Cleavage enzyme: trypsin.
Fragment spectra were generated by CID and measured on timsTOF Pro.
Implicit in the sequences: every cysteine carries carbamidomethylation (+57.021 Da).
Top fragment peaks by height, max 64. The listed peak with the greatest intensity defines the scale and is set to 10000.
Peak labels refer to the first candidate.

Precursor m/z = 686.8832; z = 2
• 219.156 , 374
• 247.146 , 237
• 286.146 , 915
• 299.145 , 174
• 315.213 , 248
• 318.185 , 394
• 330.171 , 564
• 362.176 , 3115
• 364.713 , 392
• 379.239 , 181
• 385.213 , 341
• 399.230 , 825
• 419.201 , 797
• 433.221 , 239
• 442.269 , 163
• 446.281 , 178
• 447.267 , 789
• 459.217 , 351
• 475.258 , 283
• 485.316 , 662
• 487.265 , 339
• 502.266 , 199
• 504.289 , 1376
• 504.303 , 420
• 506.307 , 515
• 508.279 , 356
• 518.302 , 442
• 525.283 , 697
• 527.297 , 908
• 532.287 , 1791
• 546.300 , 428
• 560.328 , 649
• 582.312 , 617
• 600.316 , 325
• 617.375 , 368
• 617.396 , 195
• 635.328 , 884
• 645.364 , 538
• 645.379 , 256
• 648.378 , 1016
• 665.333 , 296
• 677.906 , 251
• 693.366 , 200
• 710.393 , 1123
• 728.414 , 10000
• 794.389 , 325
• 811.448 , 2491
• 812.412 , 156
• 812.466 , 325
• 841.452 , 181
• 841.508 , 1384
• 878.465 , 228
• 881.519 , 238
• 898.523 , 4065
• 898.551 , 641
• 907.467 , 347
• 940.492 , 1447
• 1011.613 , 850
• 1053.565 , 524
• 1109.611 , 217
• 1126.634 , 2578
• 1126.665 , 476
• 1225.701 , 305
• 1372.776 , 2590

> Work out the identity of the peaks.
y4 446.28; y5 560.33; y7 728.41; y7^2 364.71; y8 841.51; y9 898.52; y10 1011.61; y10^2 506.31; y11 1126.63; y12 1225.70; b2 247.15; b3 362.18; b4 475.26; b5 532.29; b6 645.36; y11-NH3 1109.61; a2 219.16; a4 447.27; a5 504.29; a6 617.38; precursor 1372.78; int DIG 286.15; int VDIG 385.21; int DIGI 399.23; int PANNK 525.28

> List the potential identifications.
FVDIGIPANNKGK (99%)

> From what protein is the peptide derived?
Small ribosomal subunit protein uS2z (RPSaA, Q08682), residues 160 to 172 (other genes whose proteins hold it: 5).

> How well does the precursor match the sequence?
theoretical_mz=686.8828; error=+0.6 ppm.